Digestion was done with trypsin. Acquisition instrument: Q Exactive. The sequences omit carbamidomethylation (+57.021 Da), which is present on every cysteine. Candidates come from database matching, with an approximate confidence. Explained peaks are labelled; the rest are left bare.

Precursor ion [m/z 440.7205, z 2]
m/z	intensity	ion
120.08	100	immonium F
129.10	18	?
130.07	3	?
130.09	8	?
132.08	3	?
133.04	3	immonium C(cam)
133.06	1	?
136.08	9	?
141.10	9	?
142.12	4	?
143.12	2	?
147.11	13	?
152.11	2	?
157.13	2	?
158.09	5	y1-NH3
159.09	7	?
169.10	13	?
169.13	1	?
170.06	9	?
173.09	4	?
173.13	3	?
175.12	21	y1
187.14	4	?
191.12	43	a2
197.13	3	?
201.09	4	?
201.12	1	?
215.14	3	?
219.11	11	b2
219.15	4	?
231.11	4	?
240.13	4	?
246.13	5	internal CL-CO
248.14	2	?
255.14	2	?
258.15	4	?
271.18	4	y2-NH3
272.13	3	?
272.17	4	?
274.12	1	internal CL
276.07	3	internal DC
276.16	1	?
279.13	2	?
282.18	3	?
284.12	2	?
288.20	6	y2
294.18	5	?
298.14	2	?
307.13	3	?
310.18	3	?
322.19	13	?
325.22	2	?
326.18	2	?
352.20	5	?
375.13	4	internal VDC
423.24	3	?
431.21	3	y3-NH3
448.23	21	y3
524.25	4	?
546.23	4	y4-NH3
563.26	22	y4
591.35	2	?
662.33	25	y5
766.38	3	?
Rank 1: AFVDCLR
Est. probability: 99%
Modified residues: only the fixed ones
Elemental formula: C38H61N11O11S
Precursor mass error: -0.9 ppm
Matched intensity: 58%
Cleavages seen: 5 of 6
Order not shown by the fragments: A1-F2